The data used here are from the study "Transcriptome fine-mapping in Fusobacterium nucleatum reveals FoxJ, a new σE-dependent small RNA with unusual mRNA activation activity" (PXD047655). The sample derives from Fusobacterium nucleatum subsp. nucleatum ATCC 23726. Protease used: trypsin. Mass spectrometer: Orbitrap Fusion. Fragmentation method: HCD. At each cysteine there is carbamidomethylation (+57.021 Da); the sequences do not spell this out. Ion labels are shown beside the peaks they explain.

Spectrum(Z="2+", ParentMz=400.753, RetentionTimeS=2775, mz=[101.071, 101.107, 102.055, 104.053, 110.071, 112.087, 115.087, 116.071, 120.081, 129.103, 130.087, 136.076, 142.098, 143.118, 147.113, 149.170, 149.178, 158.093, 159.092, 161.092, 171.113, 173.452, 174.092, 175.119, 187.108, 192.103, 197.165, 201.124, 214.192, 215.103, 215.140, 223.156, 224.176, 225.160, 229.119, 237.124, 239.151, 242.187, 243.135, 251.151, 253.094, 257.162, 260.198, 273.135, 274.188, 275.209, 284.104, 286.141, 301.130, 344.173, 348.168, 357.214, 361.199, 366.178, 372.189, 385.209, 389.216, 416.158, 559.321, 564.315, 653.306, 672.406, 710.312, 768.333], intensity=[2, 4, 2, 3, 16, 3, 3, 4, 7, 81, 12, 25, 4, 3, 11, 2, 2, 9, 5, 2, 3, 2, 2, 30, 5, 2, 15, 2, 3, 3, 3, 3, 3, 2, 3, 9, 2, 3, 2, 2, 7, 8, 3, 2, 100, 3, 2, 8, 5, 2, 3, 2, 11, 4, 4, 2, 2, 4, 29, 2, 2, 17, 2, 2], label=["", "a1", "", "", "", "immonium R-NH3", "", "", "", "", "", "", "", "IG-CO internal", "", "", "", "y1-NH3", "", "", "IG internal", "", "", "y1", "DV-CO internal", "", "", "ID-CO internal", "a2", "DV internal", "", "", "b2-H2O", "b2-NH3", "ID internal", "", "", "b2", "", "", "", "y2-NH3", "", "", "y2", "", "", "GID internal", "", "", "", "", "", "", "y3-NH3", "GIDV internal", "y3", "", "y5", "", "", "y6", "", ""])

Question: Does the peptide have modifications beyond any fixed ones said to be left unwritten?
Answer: None.

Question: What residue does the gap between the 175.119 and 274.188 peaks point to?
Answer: Spacing 99.069 -> valine (V), residue mass 99.068.

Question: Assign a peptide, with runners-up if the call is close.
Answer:
  KIGIDVR	0.98

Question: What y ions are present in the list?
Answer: y1, y2, y3, y5 and y6.